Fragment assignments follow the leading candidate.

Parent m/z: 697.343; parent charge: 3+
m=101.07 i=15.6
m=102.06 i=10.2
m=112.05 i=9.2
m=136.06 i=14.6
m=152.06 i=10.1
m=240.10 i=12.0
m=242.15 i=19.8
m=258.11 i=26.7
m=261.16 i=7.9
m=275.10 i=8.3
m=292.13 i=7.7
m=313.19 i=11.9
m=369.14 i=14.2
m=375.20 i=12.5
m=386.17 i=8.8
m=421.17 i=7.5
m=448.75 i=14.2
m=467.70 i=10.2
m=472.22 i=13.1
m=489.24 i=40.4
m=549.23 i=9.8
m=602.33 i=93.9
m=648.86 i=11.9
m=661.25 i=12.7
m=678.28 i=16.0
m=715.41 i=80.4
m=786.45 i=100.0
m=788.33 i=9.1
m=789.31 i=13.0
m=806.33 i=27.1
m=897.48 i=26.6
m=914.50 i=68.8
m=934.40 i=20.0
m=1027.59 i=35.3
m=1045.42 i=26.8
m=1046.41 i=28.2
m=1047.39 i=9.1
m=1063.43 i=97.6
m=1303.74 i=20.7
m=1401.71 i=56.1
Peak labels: y2 (261.16), y3 (375.20), y4 (489.24), y5 (602.33), y6 (715.41), y7 (786.45), y8 (914.50), y9 (1027.59), b2 (292.13), b3 (421.17), b4 (549.23), b5 (678.28), b6 (806.33), b7 (934.40), b8 (1063.43), y4-NH3 (472.22), y8-NH3 (897.48), b2-NH3 (275.10), b5-NH3 (661.25), b6-H2O (788.33), b6-NH3 (789.31), b8-H2O (1045.42), b8-NH3 (1046.41), a1 (101.07), EQ-H2O internal (240.10), LQ internal (242.15), EQ internal (258.11), LQA internal (313.19), QEQ internal (386.17), E immonium (102.06)
Matches:
1. QYEQEQQELQAIINNNK (99%)
Calculated mass: 2089.0076 Da | Explained intensity: 84% | Bond coverage: 14 of 16 | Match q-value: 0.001 | Precursor neutral mass: 2089.007 Da | Residues whose order the peaks leave open: Q1-Y2, N16-K17

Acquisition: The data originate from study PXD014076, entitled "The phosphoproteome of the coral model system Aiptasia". Material from Exaiptasia diaphana was analysed. Urea lysis, FASP trypsin/Lys-C digestion, high pH reversed-phase fractionation, TiO2 phosphopeptide enrichment, nanoLC on C18 with Q Exactive HF (DDA) or Orbitrap Fusion Lumos (DIA). Recorded for this sample: material: whole anemones; extract: TiO2 phosphopeptide enrichment after high pH fractionation. Protein digestion was performed with trypsin. Fragment m/z values are singly charged equivalents where a charge could be assigned, and as recorded otherwise.